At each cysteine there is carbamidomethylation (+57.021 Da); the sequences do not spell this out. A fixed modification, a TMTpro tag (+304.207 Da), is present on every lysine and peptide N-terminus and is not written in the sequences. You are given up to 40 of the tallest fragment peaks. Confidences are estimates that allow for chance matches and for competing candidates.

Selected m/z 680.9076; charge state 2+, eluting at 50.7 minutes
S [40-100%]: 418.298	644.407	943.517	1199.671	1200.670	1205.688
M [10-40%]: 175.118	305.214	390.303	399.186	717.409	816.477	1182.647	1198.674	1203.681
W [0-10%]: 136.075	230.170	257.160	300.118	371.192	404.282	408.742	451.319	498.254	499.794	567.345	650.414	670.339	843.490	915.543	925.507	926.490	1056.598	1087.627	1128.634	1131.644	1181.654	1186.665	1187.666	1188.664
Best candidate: LPSDVVTAVR (confidence 99%)
Modifications: only the fixed ones
Molecular formula: C54[13C]7H106N14[15N]2O18
Calculated monoisotopic mass: 1359.8047 Da
Error: -2.9 ppm
Intensity explained: 51%
Source protein: Ornithine aminotransferase, mitochondrial (OAT, P04181)
Protein positions: 363-372
Species: Homo sapiens
Precursor neutral mass: 1359.801 Da
Order not shown by the fragments: P2-D4, T7-A8
Ions assigned: y1 at 175.118; y6 at 644.407; y9 at 943.517; b1 at 418.298; b4 at 717.409; b5 at 816.477; b6 at 915.543; b8 at 1087.627; y2-NH3 at 257.160; y9-H2O at 925.507; y9-NH3 at 926.490; a1 at 390.303; internal PSD at 300.118; internal PSDV at 399.186; internal PSDVV at 498.254; tag ion at 305.214

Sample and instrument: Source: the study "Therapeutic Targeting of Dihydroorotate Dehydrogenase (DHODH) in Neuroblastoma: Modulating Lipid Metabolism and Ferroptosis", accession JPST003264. Derived from Homo sapiens. The sample: strain: SK-N-BE(2)C; material: cells; medium: DMEM with 10% fetal bovine serum; mixed conditions: Regorafenib vs DMSO vehicle, DHODH shRNA knockdown vs LacZ control; fraction: fraction 7. For digestion, trypsin was used. Instrument: Orbitrap Fusion Lumos (fragmentation by HCD).